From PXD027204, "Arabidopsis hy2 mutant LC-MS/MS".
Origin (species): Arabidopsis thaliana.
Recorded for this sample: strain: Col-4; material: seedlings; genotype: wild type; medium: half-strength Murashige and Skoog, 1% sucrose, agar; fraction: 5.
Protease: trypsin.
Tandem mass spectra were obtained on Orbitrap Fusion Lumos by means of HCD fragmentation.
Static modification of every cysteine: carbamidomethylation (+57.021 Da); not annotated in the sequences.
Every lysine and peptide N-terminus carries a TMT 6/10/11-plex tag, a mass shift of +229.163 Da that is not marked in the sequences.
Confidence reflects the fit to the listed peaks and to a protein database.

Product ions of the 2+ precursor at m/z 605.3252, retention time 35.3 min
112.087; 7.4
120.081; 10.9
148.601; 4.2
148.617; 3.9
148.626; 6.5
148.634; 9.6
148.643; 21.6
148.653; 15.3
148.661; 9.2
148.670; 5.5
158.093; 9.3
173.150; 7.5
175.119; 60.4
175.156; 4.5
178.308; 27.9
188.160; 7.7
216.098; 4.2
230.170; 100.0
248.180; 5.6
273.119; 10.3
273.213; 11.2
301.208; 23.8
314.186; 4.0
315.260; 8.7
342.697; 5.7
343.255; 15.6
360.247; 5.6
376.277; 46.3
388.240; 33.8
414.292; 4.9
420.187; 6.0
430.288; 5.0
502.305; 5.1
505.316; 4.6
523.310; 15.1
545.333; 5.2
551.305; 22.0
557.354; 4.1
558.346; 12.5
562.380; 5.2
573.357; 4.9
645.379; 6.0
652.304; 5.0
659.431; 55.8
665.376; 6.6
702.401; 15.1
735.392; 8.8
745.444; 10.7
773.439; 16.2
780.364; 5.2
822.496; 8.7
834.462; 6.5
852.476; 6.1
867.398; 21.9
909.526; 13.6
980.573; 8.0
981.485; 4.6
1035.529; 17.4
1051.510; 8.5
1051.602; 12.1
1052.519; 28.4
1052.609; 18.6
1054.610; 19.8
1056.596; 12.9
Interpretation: LSQSGAFDR
Probability: 0.99
PTMs: only the fixed ones
Chemical formula: C49[13C]4H85N14[15N]O17
Calculated monoisotopic mass: 1208.6352 Da
Precursor error: +0.5 ppm
Bonds covered: 7 of 8
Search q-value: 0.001
Measured neutral mass: 1208.636 Da
Ions assigned: 112.087: imm(R-NH3) | 120.081: imm(F) | 158.093: y1-NH3 | 175.119: y1 | 216.098: internal-SGA | 230.170: whole tag | 273.119: y2-NH3 | 315.260: a1 | 343.255: b1 | 420.187: y3-NH3 | 430.288: b2 | 558.346: b3 | 645.379: b4 | 652.304: y6 | 702.401: b5 | 745.444: a6 | 773.439: b6 | 780.364: y7 | 867.398: y8 | 1035.529: b8
Probable second peptide in the scan: ASYPSVK, 2+, precursor 605.37. Ions: 376.277: y1 | 388.240: b2 | 551.305: b3 | 562.380: y3 | 659.431: y4 | 735.392: b5 | 822.496: y5 | 834.462: b6 | 909.526: y6